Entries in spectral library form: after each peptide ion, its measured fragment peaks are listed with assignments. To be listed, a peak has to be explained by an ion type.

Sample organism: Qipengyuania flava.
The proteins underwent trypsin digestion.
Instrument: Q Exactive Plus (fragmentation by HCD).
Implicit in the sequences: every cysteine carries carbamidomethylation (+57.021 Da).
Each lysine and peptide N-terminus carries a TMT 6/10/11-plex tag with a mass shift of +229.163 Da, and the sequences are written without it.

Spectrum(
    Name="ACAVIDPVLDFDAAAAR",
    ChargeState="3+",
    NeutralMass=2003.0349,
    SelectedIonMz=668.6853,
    peakList=[(120.081, 10, "immonium F"), (158.092, 4, "y1-NH3"), (169.133, 41, "int PV-CO"), (175.119, 19, "y1"), (185.091, 8, "int DP-CO"), (197.128, 24, "int PV"), (201.123, 4, "int ID-CO"), (213.086, 6, "int DP"), (229.116, 21, "int ID"), (230.170, 5, "intact tag"), (235.106, 3, "int DF-CO"), (246.155, 5, "y2"), (258.107, 3, "int DAA"), (263.102, 4, "int DF"), (300.165, 3, "y3-NH3"), (301.206, 6, "b1"), (310.211, 2, "int PVL"), (312.154, 8, "int DPV"), (317.195, 6, "y3"), (328.185, 4, "int VID"), (334.139, 3, "int FDA"), (371.202, 2, "y4-NH3"), (378.127, 3, "int DFD"), (388.230, 10, "y4"), (425.238, 8, "int VIDP"), (433.241, 3, "a2"), (449.165, 3, "int DFDA"), (459.266, 45, "y5"), (461.235, 18, "b2"), (504.279, 10, "a3"), (532.274, 63, "b3"), (574.295, 20, "y6"), (603.346, 12, "a4"), (631.342, 98, "b4"), (716.433, 3, "a5"), (721.361, 42, "y7"), (744.425, 30, "b5"), (836.387, 54, "y8"), (859.452, 100, "b6"), (949.471, 65, "y9"), (956.503, 2, "b7"), (1048.544, 11, "y10"), (1055.576, 9, "b8"), (1145.593, 19, "y11")]
)
Posterior probability: 99%

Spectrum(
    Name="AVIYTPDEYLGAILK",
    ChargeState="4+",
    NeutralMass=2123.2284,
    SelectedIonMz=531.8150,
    peakList=[(102.055, 13, "immonium E"), (136.076, 100, "immonium Y"), (213.088, 25, "int PD"), (230.170, 52, "intact tag"), (301.207, 20, "b1"), (314.135, 4, "int TPD"), (342.128, 31, "int PDE"), (372.280, 4, "a2"), (376.275, 100, "y1"), (400.276, 33, "b2"), (489.360, 71, "y2"), (505.190, 12, "int PDEY"), (513.358, 60, "b3"), (602.443, 13, "y3"), (617.350, 6, "y9-NH3^2"), (673.473, 4, "y4"), (674.384, 5, "y10^2"), (676.421, 32, "b4"), (730.496, 26, "y5"), (777.471, 21, "b5"), (1118.588, 14, "b8")]
)
Posterior probability: 99%